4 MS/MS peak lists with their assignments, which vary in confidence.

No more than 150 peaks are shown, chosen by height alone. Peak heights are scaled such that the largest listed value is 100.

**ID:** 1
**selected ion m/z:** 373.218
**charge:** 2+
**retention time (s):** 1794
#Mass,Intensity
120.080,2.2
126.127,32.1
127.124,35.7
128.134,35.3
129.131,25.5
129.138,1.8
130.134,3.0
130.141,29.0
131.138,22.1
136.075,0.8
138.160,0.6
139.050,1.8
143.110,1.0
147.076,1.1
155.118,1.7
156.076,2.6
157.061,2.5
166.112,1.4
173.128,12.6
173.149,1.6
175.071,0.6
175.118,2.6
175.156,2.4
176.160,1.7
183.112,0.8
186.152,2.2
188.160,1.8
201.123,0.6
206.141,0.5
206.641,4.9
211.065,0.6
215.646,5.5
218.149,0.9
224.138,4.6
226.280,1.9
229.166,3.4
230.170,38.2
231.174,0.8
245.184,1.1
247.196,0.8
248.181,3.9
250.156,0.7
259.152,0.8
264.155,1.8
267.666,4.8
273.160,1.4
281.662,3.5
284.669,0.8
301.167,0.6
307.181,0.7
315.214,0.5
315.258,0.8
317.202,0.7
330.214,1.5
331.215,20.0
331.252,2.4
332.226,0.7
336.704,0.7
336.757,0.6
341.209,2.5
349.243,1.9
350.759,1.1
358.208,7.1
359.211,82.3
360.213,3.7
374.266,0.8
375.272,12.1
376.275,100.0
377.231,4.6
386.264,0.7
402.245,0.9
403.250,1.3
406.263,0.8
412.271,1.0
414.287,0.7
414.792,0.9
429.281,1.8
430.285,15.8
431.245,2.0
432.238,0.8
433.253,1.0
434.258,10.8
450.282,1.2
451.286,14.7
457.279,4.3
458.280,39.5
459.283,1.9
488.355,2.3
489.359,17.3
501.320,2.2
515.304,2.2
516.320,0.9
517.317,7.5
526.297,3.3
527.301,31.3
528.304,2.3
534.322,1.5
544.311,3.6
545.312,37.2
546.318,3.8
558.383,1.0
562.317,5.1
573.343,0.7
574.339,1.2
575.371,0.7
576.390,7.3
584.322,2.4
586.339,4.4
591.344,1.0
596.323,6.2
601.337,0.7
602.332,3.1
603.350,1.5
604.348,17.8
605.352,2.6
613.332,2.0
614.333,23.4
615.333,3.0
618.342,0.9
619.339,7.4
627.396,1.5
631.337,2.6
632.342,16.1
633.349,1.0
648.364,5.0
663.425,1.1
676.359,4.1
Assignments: none made
ID: unidentified
Observed mass: 744.421 Da

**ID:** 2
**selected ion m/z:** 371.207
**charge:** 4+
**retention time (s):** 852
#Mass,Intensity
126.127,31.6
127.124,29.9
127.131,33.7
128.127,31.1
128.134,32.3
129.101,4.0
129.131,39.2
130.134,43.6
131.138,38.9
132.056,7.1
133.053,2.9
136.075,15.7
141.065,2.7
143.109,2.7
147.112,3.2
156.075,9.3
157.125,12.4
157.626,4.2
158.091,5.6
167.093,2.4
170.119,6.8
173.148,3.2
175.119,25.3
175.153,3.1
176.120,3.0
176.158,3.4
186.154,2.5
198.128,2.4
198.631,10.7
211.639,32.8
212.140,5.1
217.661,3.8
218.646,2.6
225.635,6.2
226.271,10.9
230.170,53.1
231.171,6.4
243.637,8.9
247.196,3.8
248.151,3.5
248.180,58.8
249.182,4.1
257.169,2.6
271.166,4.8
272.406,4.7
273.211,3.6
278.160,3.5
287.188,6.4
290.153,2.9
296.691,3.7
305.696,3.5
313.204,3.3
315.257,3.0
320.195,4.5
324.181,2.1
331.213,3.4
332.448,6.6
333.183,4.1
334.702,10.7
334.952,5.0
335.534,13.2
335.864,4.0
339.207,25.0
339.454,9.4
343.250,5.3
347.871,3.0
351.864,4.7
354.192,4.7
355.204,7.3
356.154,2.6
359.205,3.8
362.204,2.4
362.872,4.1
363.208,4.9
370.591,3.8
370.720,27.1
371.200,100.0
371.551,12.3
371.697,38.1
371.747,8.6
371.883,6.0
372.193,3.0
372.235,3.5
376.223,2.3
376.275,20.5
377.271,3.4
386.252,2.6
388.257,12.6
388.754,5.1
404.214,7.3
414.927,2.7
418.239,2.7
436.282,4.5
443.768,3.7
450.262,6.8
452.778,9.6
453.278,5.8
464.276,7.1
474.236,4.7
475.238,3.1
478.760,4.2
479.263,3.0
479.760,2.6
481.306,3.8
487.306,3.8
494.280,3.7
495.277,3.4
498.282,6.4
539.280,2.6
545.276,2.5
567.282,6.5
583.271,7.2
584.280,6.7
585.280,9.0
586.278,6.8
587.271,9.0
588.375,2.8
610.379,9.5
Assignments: none made
ID: not identified
Observed mass: 1480.799 Da

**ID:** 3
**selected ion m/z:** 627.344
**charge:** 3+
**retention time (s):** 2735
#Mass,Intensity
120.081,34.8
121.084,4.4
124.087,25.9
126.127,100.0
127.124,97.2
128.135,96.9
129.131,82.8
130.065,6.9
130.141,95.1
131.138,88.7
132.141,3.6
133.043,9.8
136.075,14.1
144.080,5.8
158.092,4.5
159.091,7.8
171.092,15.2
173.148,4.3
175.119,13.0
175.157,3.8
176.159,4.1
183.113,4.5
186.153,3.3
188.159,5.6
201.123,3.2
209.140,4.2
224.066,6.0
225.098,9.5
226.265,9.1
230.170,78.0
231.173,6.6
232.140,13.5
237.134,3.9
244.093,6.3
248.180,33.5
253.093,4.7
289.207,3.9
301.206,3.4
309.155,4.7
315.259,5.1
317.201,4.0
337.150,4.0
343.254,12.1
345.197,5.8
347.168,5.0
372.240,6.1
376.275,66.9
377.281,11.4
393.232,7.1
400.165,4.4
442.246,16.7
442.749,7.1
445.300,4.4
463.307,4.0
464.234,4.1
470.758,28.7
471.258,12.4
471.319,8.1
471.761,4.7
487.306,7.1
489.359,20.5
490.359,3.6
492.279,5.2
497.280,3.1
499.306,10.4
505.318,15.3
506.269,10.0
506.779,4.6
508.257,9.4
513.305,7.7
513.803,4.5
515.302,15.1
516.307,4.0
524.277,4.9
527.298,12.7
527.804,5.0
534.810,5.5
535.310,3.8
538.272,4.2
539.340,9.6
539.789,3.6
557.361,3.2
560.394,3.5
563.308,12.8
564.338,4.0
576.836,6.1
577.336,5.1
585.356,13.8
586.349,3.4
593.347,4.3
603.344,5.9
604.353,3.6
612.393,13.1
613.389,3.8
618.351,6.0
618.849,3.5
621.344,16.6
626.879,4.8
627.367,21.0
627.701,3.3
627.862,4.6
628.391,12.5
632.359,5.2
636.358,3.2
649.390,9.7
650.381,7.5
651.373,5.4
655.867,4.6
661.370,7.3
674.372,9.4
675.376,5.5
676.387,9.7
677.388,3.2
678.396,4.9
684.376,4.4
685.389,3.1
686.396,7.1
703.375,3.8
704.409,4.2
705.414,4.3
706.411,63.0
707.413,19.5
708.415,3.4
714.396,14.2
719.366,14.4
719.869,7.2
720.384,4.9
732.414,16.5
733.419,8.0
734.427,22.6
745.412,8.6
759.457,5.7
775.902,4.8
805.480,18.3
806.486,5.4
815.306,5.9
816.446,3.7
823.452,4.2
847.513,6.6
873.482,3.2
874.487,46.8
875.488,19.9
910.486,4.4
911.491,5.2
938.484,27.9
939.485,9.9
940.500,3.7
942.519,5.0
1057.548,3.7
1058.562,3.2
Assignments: none made
ID: not identified
Observed mass: 1879.010 Da

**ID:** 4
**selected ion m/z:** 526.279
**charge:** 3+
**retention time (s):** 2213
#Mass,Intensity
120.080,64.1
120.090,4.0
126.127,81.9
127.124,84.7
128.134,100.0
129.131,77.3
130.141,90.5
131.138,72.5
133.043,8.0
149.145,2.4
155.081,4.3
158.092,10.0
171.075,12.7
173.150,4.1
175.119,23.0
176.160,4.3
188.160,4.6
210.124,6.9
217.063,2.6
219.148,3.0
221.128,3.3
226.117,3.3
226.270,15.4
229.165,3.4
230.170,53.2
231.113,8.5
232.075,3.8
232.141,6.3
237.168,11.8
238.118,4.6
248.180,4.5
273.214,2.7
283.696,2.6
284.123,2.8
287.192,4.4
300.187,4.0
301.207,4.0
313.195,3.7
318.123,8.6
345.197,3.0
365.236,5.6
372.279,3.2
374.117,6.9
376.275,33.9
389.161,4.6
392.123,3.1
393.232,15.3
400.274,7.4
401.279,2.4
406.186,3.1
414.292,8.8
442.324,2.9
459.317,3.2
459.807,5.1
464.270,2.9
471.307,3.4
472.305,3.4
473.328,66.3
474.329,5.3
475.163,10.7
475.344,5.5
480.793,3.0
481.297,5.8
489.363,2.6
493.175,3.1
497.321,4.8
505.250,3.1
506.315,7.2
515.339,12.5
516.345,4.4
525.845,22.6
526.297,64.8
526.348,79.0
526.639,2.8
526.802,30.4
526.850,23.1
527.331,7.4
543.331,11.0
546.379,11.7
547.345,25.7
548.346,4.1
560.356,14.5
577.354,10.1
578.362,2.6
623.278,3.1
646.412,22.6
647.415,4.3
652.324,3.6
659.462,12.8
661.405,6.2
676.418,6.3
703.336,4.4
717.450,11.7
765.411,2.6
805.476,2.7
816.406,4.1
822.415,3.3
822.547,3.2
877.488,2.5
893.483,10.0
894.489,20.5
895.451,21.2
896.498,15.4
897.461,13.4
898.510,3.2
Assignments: none made
ID: unknown
Observed mass: 1575.815 Da

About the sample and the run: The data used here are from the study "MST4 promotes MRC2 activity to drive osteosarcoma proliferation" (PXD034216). Sample source (organism): Homo sapiens. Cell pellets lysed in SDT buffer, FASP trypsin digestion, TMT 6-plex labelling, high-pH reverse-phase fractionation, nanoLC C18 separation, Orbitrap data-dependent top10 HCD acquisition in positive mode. The sample: strain: SaOS-2; material: osteosarcoma cells; tmt mix: MST4 overexpression and empty vector control, three replicates each. Cleavage enzyme: trypsin. Instrument used: Orbitrap Fusion. Fragmentation used: HCD.